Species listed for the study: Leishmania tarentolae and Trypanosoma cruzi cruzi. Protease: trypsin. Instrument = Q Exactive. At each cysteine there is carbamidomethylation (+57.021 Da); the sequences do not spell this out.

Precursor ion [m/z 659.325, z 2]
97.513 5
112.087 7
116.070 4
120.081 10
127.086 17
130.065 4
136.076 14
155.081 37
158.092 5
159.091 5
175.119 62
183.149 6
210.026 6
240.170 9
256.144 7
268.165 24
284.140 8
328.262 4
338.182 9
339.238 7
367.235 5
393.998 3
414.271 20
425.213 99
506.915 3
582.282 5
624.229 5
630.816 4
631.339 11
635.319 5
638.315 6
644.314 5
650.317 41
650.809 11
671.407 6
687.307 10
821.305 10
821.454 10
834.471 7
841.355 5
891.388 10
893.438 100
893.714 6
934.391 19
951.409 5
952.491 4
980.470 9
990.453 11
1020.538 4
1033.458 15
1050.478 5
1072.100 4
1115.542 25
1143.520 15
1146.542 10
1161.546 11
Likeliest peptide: GPIVLEFDSYR and a sodium ion in place of a proton (+21.982 Da), position not fixed by the fragments
ID confidence: 0.90
Next best: none close
Observed mass: 1316.635 Da
Peaks accounted for:
ion	m/z
imm. R-NH3	112.09
imm. F	120.08
a2+	127.09
imm. Y	136.08
b2+	155.08
y1-NH3+	158.09
y1+	175.12
a3+	240.17
b3+	268.17
y2+	338.18
a4+	339.24
b4+	367.24
y3+	425.21
y9++	582.28
y10++	630.82
b6+	631.34
parent-H2O++	650.32
parent-NH3++	650.81
y5+	687.31
y6-NH3+	821.31
b8+	893.44
y7-NH3+	934.39
y7+	951.41
b9+	980.47
y8-NH3+	1033.46
y8+	1050.48
a10+	1115.54
b10+	1143.52
y9-NH3+	1146.54